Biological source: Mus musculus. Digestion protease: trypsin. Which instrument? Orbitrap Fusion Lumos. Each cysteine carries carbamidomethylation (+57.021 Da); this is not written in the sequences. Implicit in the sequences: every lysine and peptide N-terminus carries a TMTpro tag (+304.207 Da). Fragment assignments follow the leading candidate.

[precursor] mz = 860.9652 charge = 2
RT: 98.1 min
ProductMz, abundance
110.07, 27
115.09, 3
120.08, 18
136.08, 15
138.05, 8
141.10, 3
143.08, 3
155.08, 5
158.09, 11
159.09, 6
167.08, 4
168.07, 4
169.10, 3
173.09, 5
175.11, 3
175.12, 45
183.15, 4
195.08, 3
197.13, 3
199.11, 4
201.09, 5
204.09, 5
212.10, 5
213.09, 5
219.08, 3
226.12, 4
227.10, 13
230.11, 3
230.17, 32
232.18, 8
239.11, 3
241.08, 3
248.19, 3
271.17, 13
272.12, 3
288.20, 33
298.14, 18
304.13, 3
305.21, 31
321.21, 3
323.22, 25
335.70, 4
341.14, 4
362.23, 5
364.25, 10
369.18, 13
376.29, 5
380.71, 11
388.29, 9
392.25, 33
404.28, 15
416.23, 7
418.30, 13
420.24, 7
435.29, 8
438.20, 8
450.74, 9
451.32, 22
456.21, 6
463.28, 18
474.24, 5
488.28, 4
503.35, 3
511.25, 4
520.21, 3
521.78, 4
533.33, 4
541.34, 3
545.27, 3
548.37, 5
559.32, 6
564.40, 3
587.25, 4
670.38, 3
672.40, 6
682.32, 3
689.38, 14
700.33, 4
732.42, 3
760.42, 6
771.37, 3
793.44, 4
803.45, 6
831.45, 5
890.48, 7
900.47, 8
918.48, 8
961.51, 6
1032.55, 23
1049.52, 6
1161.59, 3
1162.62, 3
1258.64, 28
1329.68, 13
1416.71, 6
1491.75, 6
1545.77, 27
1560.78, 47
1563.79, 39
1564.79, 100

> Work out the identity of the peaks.
y1 (175.12) | y2 (288.20) | y4 (488.28) | y5 (559.32) | y6 (672.40) | y7 (803.45) | y8 (890.48) | y9 (961.51) | y10 (1032.55) | y11 (1161.59) | y12 (1258.64) | y13 (1329.68) | b1 (392.25) | b2 (463.28) | b4 (689.38) | b5 (760.42) | b6 (831.45) | b7 (918.48) | b8 (1049.52) | b9 (1162.62) | y1-NH3 (158.09) | y2-NH3 (271.17) | b7-H2O (900.47) | a1 (364.25) | a2 (435.29) | a5 (732.42) | internal-AAS-H2O (212.10) | internal-AAS (230.11) | internal-EAA (272.12) | internal-APE (298.14) | internal-APEA (369.18) | internal-PEAAS (456.21) | internal-PEAASM (587.25) | cleaved tag (305.21)

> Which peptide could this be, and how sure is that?
SAPEAASMLAAELR
Confidence in the match: very high

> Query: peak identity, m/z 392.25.
m/z 392.25 is b1: the first residue (S), charge 1+.